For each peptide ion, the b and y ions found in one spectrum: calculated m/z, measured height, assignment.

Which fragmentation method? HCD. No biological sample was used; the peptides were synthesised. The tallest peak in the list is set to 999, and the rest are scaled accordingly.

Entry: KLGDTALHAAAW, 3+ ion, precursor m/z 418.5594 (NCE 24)
205.097 340 y1
242.186 20 b2
276.134 60 y2
414.235 30 b4
418.735 370 b8(2+)
454.253 460 b9(2+)
489.772 979 b10(2+)
515.282 20 b5
525.291 999 b11(2+)
586.320 30 b6
668.352 10 y6
699.404 210 b7
836.462 20 b8

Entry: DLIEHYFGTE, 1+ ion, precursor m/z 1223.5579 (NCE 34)
148.060 20 y1
229.118 170 b2
306.130 30 y3
342.202 180 b3
453.198 20 y4
471.245 130 b4
608.304 999 b5
616.261 60 y5
753.320 250 y6
771.367 599 b6
882.363 60 y7
918.436 160 b7
975.457 70 b8
995.447 20 y8
1076.505 20 b9
1108.531 10 y9

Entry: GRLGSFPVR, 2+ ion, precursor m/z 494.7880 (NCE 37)
175.119 999 y1
214.130 170 b2
309.672 20 b6(2+)
358.198 110 b7(2+)
371.240 200 y3
466.277 20 y8(2+)
471.267 100 b5
518.309 90 y4
605.341 170 y5
618.336 819 b6
662.362 819 y6
715.389 70 b7
775.446 639 y7
814.457 140 b8

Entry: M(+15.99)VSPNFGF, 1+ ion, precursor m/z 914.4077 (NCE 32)
166.086 90 y1
223.108 50 y2
247.111 460 b2
334.143 480 b3
370.176 170 y3
484.219 50 y4
545.239 60 b5
581.272 999 y5
668.304 250 y6
692.307 140 b6

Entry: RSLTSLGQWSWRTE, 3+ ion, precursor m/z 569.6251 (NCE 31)
148.060 150 y1
249.108 80 y2
329.698 30 b6(2+)
339.664 50 y5(2+)
357.224 30 b3
358.208 90 b7(2+)
405.209 210 y3
422.238 10 b8(2+)
432.704 90 y6(2+)
458.272 70 b4
515.277 90 b9(2+)
545.304 589 b5
558.793 20 b10(2+)
591.289 470 y4
658.388 519 b6
678.321 999 y5
715.410 370 b7
729.884 80 b12(2+)
780.408 90 b13(2+)
843.468 689 b8
864.400 699 y6
992.458 50 y7
1029.548 20 b9
1049.480 90 y8
1116.580 10 b10

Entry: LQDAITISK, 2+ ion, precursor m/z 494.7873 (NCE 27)
147.113 30 y1
234.145 120 y2
242.150 430 b2
347.229 70 y3
357.177 80 b3
428.214 40 b4
438.245 100 y8(2+)
448.277 200 y4
561.361 90 y5
632.398 140 y6
747.425 999 y7
875.483 150 y8

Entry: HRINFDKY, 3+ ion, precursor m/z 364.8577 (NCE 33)
147.587 210 b2(2+)
182.081 509 y1
204.129 40 b3(2+)
261.151 569 b4(2+)
294.167 440 b2
310.176 80 y2
334.685 230 b5(2+)
392.198 999 b6(2+)
407.251 80 b3
425.203 30 y3
456.246 60 b7(2+)
478.253 10 y7(2+)
521.294 589 b4
572.271 30 y4
668.363 150 b5
783.390 539 b6